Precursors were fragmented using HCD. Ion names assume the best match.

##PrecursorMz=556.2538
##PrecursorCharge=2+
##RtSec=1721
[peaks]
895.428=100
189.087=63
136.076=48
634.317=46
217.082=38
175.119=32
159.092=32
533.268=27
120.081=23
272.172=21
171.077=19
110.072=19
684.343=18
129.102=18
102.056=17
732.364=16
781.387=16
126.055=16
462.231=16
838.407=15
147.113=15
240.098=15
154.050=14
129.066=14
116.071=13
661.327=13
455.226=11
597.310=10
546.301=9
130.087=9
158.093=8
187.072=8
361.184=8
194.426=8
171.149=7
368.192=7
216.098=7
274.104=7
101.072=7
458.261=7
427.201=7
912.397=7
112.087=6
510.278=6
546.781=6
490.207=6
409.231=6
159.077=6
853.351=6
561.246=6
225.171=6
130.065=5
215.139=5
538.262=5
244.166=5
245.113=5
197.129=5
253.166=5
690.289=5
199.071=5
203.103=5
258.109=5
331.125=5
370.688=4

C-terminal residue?
Arginine (R)

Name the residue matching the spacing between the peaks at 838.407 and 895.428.
The gap comes to 57.021. The residue that fits is glycine (G), residue mass 57.021.

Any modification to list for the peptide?
Yes, list deamidation on Q10.

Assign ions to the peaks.
y1 +R at 175.119, y3 +GQ[+0.9840] at 361.184, y4 +T at 462.231, y5 +A at 533.268, y6 +T at 634.317, y7 +F at 781.387, y8 +G at 838.407, y9 +G at 895.428, b2 +SE at 217.082, b3 +G at 274.104, b4 +G at 331.125, y1-NH3 at 158.093, b2-H2O at 199.071, a2 at 189.087, internal-TG at 159.077, internal-EG at 187.072, E immonium at 102.056, R-NH3 immonium at 112.087, F immonium at 120.081

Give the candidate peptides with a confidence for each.
SEGGFTATGQ[+0.9840]R
P(correct): 99%